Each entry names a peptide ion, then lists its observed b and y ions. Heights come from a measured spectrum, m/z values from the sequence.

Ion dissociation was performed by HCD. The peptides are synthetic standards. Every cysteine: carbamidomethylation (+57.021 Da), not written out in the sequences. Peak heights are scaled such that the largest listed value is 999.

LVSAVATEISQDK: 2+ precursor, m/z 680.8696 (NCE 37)
147.113/70 "y1"
213.160/699 "b2"
262.140/240 "y2"
300.192/240 "b3"
371.229/210 "b4"
390.198/160 "y3"
470.297/40 "b5"
477.230/999 "y4"
531.277/10 "y10++"
590.314/480 "y5"
719.357/240 "y6"
820.405/509 "y7"
891.442/859 "y8"
990.510/310 "y9"
1061.547/140 "y10"
1148.579/629 "y11"
1247.648/10 "y12"

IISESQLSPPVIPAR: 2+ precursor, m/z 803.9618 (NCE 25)
227.175/100 "b2"
314.207/40 "b3"
343.209/430 "y3"
375.237/30 "y7++"
443.250/30 "b4"
456.293/110 "y4"
530.282/40 "b5"
652.414/50 "y6"
658.341/150 "b6"
690.878/30 "y13++"
749.467/999 "y7"
771.425/150 "b7"
836.499/709 "y8"
858.457/170 "b8"
949.583/250 "y9"
1077.641/110 "y10"
1151.631/40 "b11"
1164.674/140 "y11"
1264.715/70 "b12"
1293.716/20 "y12"
1380.748/160 "y13"

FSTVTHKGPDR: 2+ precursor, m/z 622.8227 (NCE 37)
175.119/679 "y1"
235.108/140 "b2"
336.155/90 "b3"
355.191/210 "y6++"
387.199/100 "y3"
405.714/300 "y7++"
444.220/959 "y4"
455.249/90 "y8++"
505.773/300 "y9++"
549.289/240 "y10++"
572.315/669 "y5"
673.330/40 "b6"
709.374/769 "y6"
801.425/70 "b7"
810.422/999 "y7"
909.490/290 "y8"
1010.538/230 "y9"
1097.570/90 "y10"

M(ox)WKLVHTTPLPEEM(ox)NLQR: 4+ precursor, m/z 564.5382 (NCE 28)
175.119/170 "y1"
303.178/320 "y2"
334.122/30 "b2"
339.174/80 "y5++"
403.695/50 "y6++"
406.218/30 "b6++"
416.262/190 "y3"
456.742/60 "b7++"
507.266/270 "b8++"
516.743/190 "y8++"
526.938/30 "b13+++"
530.305/470 "y4"
555.792/270 "b9++"
612.334/999 "b10++"
660.860/30 "b11++"
674.369/50 "b5"
677.340/270 "y5"
703.370/30 "y17+++"
722.859/20 "y12++"
725.382/370 "b12++"
789.903/240 "b13++"
791.388/50 "y13++"
806.383/190 "y6"
811.428/40 "b6"
863.421/50 "b14++"
912.476/30 "b7"
920.442/50 "b15++"
935.425/90 "y7"
1013.524/60 "b8"
1032.478/50 "y8"
1223.661/50 "b10"

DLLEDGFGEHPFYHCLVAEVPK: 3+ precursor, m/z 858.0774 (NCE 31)
147.113/92 "y1"
229.118/976 "b2"
244.166/999 "y2"
342.202/184 "b3"
343.234/115 "y3"
471.245/23 "b4"
472.277/34 "y4"
526.781/23 "y9++"
543.314/92 "y5"
642.382/46 "y6"
730.374/126 "y12++"
755.466/34 "y7"
798.903/80 "y13++"
829.368/23 "b14++"
863.424/11 "y14++"
891.935/92 "y15++"
909.383/46 "b15++"
915.497/57 "y8"
965.469/34 "y16++"
993.980/149 "y17++"
1015.459/23 "b17++"
1050.978/57 "b18++"
1051.494/230 "y18++"
1113.485/23 "b10"
1115.499/23 "b19++"
1116.015/207 "y19++"
1172.557/92 "y20++"
1215.619/23 "y10"
1362.688/23 "y11"
1459.740/149 "y12"

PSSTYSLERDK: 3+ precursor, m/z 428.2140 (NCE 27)
147.113/70 "y1"
185.092/90 "b2"
209.624/20 "y3++"
262.140/30 "y2"
272.124/10 "b3"
274.145/20 "y4++"
330.687/50 "y5++"
373.172/110 "b4"
374.203/70 "y6++"
418.241/80 "y3"
455.735/100 "y7++"
506.259/160 "y8++"
511.251/20 "b9++"
536.235/50 "b5"
547.283/310 "y4"
549.775/390 "y9++"
568.765/50 "b10++"
593.291/999 "y10++"
623.267/50 "b6"
660.367/220 "y5"
747.400/380 "y6"
910.463/150 "y7"
1011.511/40 "y8"